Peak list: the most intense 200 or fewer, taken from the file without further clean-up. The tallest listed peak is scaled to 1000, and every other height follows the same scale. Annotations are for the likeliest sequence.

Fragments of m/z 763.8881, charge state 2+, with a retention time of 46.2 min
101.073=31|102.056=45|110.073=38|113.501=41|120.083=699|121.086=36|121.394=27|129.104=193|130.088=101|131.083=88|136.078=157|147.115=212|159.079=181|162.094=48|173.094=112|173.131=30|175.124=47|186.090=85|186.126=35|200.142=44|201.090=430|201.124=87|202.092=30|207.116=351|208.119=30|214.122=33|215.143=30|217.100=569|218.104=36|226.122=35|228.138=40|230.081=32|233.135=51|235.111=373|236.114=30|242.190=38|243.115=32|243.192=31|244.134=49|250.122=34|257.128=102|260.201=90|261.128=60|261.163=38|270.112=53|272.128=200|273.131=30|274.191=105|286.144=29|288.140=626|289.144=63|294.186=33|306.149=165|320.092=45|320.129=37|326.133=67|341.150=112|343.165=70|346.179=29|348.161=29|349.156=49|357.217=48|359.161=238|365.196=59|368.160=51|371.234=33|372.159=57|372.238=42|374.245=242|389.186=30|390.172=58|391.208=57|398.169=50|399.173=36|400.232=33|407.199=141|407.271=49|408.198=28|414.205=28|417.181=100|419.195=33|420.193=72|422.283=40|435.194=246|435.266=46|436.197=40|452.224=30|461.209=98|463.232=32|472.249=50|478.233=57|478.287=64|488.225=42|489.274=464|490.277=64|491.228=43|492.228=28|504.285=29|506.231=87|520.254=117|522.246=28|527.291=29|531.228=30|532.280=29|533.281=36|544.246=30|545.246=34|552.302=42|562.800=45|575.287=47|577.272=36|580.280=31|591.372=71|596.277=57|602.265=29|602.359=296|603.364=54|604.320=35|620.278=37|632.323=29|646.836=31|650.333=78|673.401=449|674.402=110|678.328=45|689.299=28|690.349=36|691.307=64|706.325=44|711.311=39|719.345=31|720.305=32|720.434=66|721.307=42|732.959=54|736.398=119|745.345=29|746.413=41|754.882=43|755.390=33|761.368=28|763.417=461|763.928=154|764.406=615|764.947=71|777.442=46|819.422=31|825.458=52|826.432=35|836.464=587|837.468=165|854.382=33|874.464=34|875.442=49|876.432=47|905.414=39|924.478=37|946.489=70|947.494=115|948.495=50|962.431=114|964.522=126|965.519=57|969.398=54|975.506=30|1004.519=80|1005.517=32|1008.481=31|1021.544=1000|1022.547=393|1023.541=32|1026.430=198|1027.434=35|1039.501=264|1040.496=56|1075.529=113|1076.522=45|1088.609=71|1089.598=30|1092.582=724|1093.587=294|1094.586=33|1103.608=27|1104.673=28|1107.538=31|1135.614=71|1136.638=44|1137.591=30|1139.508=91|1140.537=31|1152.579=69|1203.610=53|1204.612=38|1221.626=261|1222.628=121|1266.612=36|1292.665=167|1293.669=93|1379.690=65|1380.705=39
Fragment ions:
- 101.073: imm. Q
- 102.056: imm. E
- 120.083: imm. F
- 121.086: imm. F 13C
- 129.104: y1-H2O
- 130.088: y1-NH3
- 131.083: SA-CO internal
- 136.078: imm. Y
- 147.115: y1
- 159.079: SA internal
- 173.094: AE-CO internal
- 186.090: GQ internal
- 201.090: AE internal
- 202.092: AE internal 13C
- 207.116: a2
- 208.119: a2 13C
- 217.100: b2-H2O
- 218.104: b2-H2O 13C
- 230.081: DN internal
- 235.111: b2
- 236.114: b2 13C
- 242.190: y2-H2O
- 257.128: AGQ internal
- 260.201: y2
- 272.128: AEA internal
- 273.131: AEA internal 13C
- 288.140: b3-H2O
- 289.144: b3-H2O 13C
- 306.149: b3
- 343.165: IDN internal
- 349.156: GQY internal
- 357.217: y3-NH3
- 359.161: SAEA internal
- 374.245: y3
- 407.199: a4
- 414.205: AIDN internal
- 417.181: b4-H2O
- 420.193: AGQY internal
- 435.194: b4
- 436.197: b4 13C
- 472.249: y4-NH3
- 478.233: a5
- 488.225: b5-H2O
- 489.274: y4
- 490.277: y4 13C
- 506.231: b5
- 545.246: b6-H2O
- 602.359: y5
- 603.364: y5 13C
- 646.836: y12++
- 673.401: y6
- 674.402: y6 13C
- 690.349: y13++
- 754.882: prec-H2O++
- 755.390: prec-H2O++ 13C
- 836.464: y7
- 837.468: y7 13C
- 854.382: b8
- 947.494: y8-NH3
- 948.495: y8-NH3 13C
- 964.522: y8
- 965.519: y8 13C
- 1004.519: y9-NH3
- 1005.517: y9-NH3 13C
- 1021.544: y9
- 1022.547: y9 13C
- 1092.582: y10
- 1093.587: y10 13C
- 1094.586: y10 13C2
- 1203.610: y11-H2O
- 1204.612: y11-H2O 13C
- 1221.626: y11
- 1222.628: y11 13C
- 1292.665: y12
- 1293.669: y12 13C
- 1379.690: y13
- 1380.705: y13 13C
Possible peptides:
1) FSAEAGQYAIDNIK (99%)
Elemental formula: C68H103N17O23
Calculated mass: 1525.7413 Da
Precursor mass error: +13.3 ppm
Backbone bonds with an ion: 13 of 13
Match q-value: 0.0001
Protein match: Putative host cell surface-exposed lipoprotein Ltp-like HTH region domain-containing protein (CKN69_11870, A0A7Z8G3E2)
Protein positions: 126-139
Protein's organism: Carnobacterium divergens
Residues the ladder does not order: none
Likely co-fragmented peptide: NIHIIEGM[+15.9949]DILGGSNDGSGTM[+15.9949]K, 3+, precursor 764.37. Ions: b2 228.138, b3 365.196, y4 452.224, b4 478.287, b5 591.372, y6 596.277, y7 711.311, b8 924.478, y11 1026.430, b9 1039.501, y12 1139.508

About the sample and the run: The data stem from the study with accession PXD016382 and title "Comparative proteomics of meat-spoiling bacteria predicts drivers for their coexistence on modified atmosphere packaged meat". Recorded for this sample: material: bacterial cells; medium: meat simulation medium; time: exponential growth phase. Digestion was done with trypsin. MS instrument: Q Exactive HF-X | fragmentation: HCD.